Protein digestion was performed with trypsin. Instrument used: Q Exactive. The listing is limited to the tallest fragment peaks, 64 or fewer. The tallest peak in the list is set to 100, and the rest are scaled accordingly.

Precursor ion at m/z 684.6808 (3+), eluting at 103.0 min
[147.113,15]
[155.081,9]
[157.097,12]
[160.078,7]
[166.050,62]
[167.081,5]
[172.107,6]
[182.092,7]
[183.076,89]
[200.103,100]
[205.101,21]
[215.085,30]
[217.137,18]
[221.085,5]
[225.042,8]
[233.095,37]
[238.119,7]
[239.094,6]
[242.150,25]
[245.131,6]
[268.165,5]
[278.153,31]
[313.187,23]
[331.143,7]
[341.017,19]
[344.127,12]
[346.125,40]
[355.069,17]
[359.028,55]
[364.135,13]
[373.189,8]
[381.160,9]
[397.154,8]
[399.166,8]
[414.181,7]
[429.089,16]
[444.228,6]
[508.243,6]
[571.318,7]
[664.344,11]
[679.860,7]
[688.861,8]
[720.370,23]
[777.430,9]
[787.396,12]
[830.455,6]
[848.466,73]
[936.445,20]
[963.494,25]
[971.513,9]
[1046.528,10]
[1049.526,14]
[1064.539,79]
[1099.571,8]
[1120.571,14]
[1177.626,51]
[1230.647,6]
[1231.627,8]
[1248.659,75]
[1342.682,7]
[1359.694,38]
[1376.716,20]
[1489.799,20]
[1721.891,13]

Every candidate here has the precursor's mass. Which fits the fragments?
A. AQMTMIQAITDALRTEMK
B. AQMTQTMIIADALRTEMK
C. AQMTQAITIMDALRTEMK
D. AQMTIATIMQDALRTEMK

The answer is AQMTMIQAITDALRTEMK, option A.

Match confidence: 99%
Peak annotations:
y1 147.113
a2 172.107
b2-H2O 182.092
b2-NH3 183.076
b2 200.103
int MT-CO 205.101
int MT-H2O 215.085
int MI-CO 217.137
int MT 233.095
int IQ 242.150
int MI 245.131
y2 278.153
int IQA 313.187
b3 331.143
int MTM-H2O 346.125
int MTM 364.135
int MIQ 373.189
b4-H2O 414.181
int MIQA 444.228
y4 508.243
y5 664.344
y12-H2O 2+ 679.860
y12 2+ 688.861
y6 777.430
y7-H2O 830.455
y7 848.466
y8 963.494
y9-H2O 1046.528
y9 1064.539
y10 1177.626
y11-H2O 1230.647
y11-NH3 1231.627
y11 1248.659
y12-NH3 1359.694
y12 1376.716
y13 1489.799
y15 1721.891